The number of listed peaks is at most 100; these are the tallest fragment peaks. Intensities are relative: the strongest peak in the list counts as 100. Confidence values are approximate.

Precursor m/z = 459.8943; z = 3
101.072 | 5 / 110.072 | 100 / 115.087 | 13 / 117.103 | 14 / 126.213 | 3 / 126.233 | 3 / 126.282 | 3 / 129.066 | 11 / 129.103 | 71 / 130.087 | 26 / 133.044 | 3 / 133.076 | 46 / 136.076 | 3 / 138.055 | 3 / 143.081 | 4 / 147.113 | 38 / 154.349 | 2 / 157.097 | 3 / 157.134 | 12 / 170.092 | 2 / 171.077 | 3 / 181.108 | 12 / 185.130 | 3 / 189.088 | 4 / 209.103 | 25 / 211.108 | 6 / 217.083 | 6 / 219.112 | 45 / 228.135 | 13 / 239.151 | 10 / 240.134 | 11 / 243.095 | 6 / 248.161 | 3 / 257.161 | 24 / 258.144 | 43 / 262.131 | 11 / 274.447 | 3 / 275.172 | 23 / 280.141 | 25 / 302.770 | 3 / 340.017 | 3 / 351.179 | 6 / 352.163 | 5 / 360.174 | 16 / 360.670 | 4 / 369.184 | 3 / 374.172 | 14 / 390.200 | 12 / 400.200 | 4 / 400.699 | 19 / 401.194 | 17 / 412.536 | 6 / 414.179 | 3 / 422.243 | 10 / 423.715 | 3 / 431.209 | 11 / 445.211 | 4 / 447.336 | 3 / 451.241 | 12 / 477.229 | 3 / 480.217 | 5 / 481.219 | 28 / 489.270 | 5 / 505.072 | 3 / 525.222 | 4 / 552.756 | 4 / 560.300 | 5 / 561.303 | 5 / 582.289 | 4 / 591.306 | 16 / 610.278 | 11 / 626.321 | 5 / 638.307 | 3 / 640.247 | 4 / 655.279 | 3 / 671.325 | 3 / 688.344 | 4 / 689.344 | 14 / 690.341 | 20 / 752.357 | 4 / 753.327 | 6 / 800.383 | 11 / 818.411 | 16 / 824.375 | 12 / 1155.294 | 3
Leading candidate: AAHALC(cam)QHVDQK
Probability correct: 99%
Mods: carbamidomethylation on C6; Molecular formula: C57H92N20O18S; Calculated mass: 1376.6619 Da; Precursor error: -0.6 ppm; Matched intensity: 46%; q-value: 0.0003; From protein: Ryanodine receptor (RyR, Q24498); Residues: 1783-1794; Taxon: Drosophila melanogaster; Precursor neutral mass: 1376.661 Da; Order taken from the database: L5-Q7
Identified fragments: 101.072 immonium Q; 110.072 immonium H; 115.087 a(2); 129.103 y(1)-H2O; 130.087 y(1)-NH3; 133.044 immonium C(cam); 143.081 b(2); 147.113 y(1); 257.161 y(2)-H2O; 258.144 y(2)-NH3; 262.131 b(3)-H2O; 275.172 y(2); 280.141 b(3); 351.179 b(4); 352.163 int HVD; 369.184 y(6)-NH3++; 390.200 y(3); 412.536 y(10)+++; 445.211 b(8)++; 489.270 y(4); 525.222 int C(cam)QHV; 626.321 y(5); 689.344 precursor++; 752.357 b(7)

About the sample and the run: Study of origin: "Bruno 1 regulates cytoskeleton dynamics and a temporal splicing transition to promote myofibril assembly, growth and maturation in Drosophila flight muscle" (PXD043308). Taxon: Drosophila melanogaster. Sample details: material: flight muscle. Proteins were digested with trypsin. Tandem mass spectra were obtained on Q Exactive HF by means of HCD fragmentation.